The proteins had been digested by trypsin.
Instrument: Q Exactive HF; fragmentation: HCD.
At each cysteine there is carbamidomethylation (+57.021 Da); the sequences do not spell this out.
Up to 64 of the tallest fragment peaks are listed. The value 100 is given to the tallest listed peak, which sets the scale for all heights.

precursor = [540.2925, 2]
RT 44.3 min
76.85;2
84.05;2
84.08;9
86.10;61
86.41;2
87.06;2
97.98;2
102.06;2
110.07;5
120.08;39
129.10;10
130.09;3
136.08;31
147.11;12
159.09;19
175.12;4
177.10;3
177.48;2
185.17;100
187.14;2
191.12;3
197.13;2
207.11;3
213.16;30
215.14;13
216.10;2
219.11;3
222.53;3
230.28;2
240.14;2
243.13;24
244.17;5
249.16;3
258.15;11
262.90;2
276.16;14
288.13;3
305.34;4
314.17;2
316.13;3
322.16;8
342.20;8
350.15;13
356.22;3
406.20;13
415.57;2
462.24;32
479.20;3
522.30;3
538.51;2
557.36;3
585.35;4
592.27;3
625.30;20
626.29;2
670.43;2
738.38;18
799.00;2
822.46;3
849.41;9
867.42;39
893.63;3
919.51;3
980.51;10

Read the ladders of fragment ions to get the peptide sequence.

Precursor m/z = 540.2925, charge = 2+, neutral mass = 1078.570 Da.

y series (read from the C-terminus; start 19.018, water plus a proton):
y1 147.11: +128.09 = K
y2 276.16: +129.05 = E
y3 462.24: +186.08 = W
y4 625.30: +163.06 = Y
y5 738.38: +113.08 = L/I
y6 867.42: +129.04 = E
y7 980.51: +113.09 = L/I
What remains between the final y ion and the whole peptide (MH+)? 99.07 = V

Beginning at a proton (1.007), read the b ions from the N-terminus:
b2 213.16: +212.15 = a mass that would fit L/I + V
b3 342.20: +129.04 = E

Record: peptide VLELYWEK, matched; mass 1078.570 Da, calculated. Note that the steps do not separate L from I.

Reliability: almost certain
What each peak is: 84.05 is imm. E-18, 84.08 is imm. K-17, 86.10 is imm. L/I, 102.06 is imm. E, 129.10 is y1-18, 130.09 is y1-17, 136.08 is imm. Y, 147.11 is y1, 159.09 is imm. W, 185.17 is a2, 213.16 is b2, 215.14 is internal LE-28, 243.13 is internal LE, 258.15 is y2-18, 276.16 is y2, 288.13 is internal WE-28, 316.13 is internal WE, 322.16 is internal YW-28, 342.20 is b3, 350.15 is internal YW, 356.22 is internal LEL, 406.20 is internal ELY, 462.24 is y3, 479.20 is internal YWE, 625.30 is y4, 738.38 is y5, 849.41 is y6-18, 867.42 is y6, 980.51 is y7